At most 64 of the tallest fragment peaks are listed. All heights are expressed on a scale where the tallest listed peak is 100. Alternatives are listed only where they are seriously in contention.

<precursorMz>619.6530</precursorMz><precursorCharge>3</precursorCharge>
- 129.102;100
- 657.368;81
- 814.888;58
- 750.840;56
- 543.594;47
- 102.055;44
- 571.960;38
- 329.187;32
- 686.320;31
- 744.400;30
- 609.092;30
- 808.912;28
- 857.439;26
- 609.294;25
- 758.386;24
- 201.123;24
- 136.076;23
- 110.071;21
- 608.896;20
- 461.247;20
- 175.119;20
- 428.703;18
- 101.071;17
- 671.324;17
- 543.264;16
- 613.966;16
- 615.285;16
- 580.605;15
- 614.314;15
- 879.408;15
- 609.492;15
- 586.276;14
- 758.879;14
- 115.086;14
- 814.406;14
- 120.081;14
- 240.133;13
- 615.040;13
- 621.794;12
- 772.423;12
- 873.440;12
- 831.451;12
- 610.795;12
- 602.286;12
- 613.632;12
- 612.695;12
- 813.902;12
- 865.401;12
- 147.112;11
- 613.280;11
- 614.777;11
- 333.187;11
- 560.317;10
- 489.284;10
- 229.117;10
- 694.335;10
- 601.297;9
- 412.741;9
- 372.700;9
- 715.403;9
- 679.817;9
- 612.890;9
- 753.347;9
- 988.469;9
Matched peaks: 175.12: y1+, 333.19: y3+, 461.25: y4+, 560.32: y5+, 657.37: y6+, 329.19: y6++, 744.40: y7+, 372.70: y7++, 873.44: y8+, 988.47: y9+, 543.26: y10++, 814.41: y16++, 715.40: b7+, 772.42: b8+, 613.97: precursor-NH3+++, 101.07: immonium Q, 102.06: immonium E
Sequences that fit:
- TKAVDVTGPDESPVQGTR - probable
Modified residues: none
Chemical formula: C77H129N23O30
Theoretical neutral mass: 1855.9276 Da
Precursor error: +5.2 ppm
Matched intensity: 28%
Cleavages seen: 11 of 17
Observed mass: 1855.937 Da
Residues whose order the peaks leave open: T1-K2, A3-T7, G16-T17

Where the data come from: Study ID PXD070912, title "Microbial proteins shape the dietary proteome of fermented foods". Experimental condition: material: tempeh; extract: SDS lysate, S-Trap tryptic peptides. Protease: trypsin. The instrument in this experiment was Orbitrap Exploris 480; ions were fragmented by HCD.